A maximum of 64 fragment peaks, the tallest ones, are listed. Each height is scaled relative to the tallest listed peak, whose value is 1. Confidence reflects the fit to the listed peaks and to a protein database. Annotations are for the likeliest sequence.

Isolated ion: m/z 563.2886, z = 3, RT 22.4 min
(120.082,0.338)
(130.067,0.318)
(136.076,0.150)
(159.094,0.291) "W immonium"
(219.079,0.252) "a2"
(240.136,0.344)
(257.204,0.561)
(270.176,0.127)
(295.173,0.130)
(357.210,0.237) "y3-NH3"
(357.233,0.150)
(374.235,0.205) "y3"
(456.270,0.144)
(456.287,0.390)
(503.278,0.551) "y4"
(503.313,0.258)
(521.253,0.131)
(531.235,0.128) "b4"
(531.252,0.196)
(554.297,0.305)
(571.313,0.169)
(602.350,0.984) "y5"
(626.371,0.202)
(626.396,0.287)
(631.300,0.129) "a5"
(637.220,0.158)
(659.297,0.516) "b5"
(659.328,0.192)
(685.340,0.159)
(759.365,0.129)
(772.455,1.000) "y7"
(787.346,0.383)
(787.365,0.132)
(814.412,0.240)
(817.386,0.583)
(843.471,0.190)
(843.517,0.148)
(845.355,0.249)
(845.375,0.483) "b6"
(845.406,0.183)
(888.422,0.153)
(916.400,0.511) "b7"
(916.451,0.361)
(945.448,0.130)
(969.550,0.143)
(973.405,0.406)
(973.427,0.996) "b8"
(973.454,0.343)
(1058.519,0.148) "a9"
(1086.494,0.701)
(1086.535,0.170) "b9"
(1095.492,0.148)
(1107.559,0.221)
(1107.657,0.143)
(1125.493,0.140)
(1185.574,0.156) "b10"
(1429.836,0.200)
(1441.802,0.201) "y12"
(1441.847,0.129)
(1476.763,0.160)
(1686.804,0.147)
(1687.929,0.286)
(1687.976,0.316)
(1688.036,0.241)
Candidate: DMQRQWAGLVEKVQ - 99%
Molecular formula: C73H118N22O22S
Mass error: -4.3 ppm
Protein's organism: Homo sapiens
Precursor neutral mass: 1686.844 Da
Stretches of unproven order: D1-M2, Q3-R4, K12-Q14

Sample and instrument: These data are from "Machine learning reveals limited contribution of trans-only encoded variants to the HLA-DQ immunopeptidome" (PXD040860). The sample derives from Homo sapiens. HLA-DQ affinity purification with SPVL3 antibody from cell pellets, acid elution, offline C18 RP-HPLC fractionation at pH 2 (2-min fractions), with iRT peptides added; nanoLC C18 gradient, TripleTOF 5600, positive mode IDA with CID. Recorded for this sample: run type: fraction series; strain: IHW09090; material: HLA-homozygous B lymphoblastoid cells; medium: RPMI with 15% fetal bovine serum and sodium pyruvate; extract: HLA-DQ-bound peptides (SPVL3 antibody affinity eluate); fraction: RP-HPLC fraction 23. Protease treatment was omitted before the peptides were measured. MS instrument: TripleTOF 5600.